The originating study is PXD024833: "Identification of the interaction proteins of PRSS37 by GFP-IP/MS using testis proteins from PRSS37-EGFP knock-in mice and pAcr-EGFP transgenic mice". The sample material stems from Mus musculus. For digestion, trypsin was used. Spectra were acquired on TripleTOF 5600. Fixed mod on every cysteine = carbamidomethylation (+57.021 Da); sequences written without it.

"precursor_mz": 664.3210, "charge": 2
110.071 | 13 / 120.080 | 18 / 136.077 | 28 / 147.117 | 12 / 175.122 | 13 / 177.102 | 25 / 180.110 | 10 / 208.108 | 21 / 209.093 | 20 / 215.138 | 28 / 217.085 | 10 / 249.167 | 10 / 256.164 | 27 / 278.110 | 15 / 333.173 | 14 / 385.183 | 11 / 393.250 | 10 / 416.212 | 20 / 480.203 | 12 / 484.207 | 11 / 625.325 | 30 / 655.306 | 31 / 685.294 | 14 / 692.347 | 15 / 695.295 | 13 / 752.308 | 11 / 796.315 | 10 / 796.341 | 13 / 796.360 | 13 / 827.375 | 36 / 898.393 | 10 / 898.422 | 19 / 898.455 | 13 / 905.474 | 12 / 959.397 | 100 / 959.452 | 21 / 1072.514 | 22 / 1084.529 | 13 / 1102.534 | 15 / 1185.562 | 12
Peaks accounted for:
y7 827.375
precursor-18^2+ 655.306
y5 625.325
Y immonium 136.077
b2-18 208.108
b2-17 209.093
y8 898.422
F immonium 120.080
y10 1102.534
b7-18 685.294
Candidates, best first: {"QPGFASDYSISR": 0.90}
Elemental formula: C58H86N16O20 | Calculated monoisotopic mass: 1326.6204 Da | Precursor mass error: +5.3 ppm | Explained intensity: 31% | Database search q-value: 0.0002 | Source protein: Tudor domain-containing protein 7 (Tdrd7, Q8K1H1) | Position in protein: 125-136 | Species: Mus musculus | Precursor neutral mass: 1326.627 Da | Residues the ladder does not order: Q1-P2, G3-F4, S6-D7, Y8-R12